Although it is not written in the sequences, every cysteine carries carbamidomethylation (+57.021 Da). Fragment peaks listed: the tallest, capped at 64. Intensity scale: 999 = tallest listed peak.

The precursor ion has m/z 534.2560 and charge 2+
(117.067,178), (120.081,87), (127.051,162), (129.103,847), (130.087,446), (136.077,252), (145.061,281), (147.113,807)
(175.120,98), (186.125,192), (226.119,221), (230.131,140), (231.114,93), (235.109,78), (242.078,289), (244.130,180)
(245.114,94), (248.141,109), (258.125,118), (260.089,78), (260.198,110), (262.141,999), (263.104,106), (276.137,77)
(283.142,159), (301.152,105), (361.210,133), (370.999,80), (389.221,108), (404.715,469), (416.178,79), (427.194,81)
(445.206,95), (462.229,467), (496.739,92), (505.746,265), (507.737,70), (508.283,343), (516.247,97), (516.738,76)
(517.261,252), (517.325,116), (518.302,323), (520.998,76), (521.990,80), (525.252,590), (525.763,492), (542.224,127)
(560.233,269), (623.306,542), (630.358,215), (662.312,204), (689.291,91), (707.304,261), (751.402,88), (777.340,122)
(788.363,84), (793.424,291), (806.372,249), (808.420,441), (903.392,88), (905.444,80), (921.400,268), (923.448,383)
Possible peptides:
1. GSDGKDFVDK (confidence 99%)
Modifications: none
Molecular formula: C45H70N12O18
Calculated mass: 1066.4931 Da
Precursor mass error: +4.1 ppm
Share of listed intensity explained: 73%
Species: Homo sapiens
Measured neutral mass: 1066.497 Da
Fragment ions:
* 147.11 = y1 +K
* 262.14 = y2 +D
* 361.21 = y3 +V
* 508.28 = y4 +F
* 623.31 = y5 +D
* 751.40 = y6 +K
* 808.42 = y7 +G
* 404.72 = y7^2
* 923.45 = y8 +D
* 462.23 = y8^2
* 505.75 = y9^2 +S
* 145.06 = b2 +GS
* 260.09 = b3 +D
* 445.21 = b5 +GK
* 560.23 = b6 +D
* 707.30 = b7 +F
* 806.37 = b8 +V
* 921.40 = b9 +D
* 129.10 = y1-18
* 130.09 = y1-17
* 244.13 = y2-18
* 245.11 = y2-17
* 905.44 = y8-18
* 496.74 = y9-18^2
* 127.05 = b2-18
* 242.08 = b3-18
* 427.19 = b5-18
* 542.22 = b6-18
* 689.29 = b7-18
* 788.36 = b8-18
* 903.39 = b9-18
* 117.07 = a2
* 525.25 = precursor-18^2
* 186.13 = internal GK
* 235.11 = internal DF-28
* 263.10 = internal DF
* 301.15 = internal DGK
* 416.18 = internal DGKD
* 120.08 = F immonium

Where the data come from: Biological source: Homo sapiens. The fragments were produced by HCD.